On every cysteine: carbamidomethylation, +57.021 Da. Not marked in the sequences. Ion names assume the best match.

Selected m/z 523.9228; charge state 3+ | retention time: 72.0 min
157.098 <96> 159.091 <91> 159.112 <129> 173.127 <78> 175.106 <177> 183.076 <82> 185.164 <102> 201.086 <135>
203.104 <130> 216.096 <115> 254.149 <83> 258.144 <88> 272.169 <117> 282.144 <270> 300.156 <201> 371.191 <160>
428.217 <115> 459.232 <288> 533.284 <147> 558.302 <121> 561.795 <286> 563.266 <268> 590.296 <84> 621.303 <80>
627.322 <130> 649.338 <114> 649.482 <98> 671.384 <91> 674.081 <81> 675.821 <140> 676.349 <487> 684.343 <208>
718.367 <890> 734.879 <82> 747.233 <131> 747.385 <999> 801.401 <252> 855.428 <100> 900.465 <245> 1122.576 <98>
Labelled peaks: 272.169 is y2 | 621.303 is y4 | 718.367 is y5 | 855.428 is y6 | 428.217 is y6^2 | 533.284 is y8^2 | 1122.576 is y9 | 561.795 is y9^2 | 627.322 is y10^2 | 684.343 is y11^2 | 203.104 is b2 | 675.821 is y11-NH3^2 | 175.106 is a2 | 159.091 is immonium W
Rank 1: TTNMGPLHPYWPR
Conf.: 99%
Other contenders: -
Mods: none
Error: -5.9 ppm
Matched intensity: 36%
Bond coverage: 8 of 12
Neutral mass: 1568.747 Da
Order taken from the database: P6-L7, Y10-W11, P12-R13

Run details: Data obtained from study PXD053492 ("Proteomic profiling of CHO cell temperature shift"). The sample was obtained from Cricetulus griseus. Sample details: strain: CHO-K1 (monoclonal antibody producing); material: cells; medium: SFM-II; treatment: temperature shift to 31 °C. Proteolysis was carried out with trypsin. The spectra come from Orbitrap Eclipse, and fragmentation was by HCD.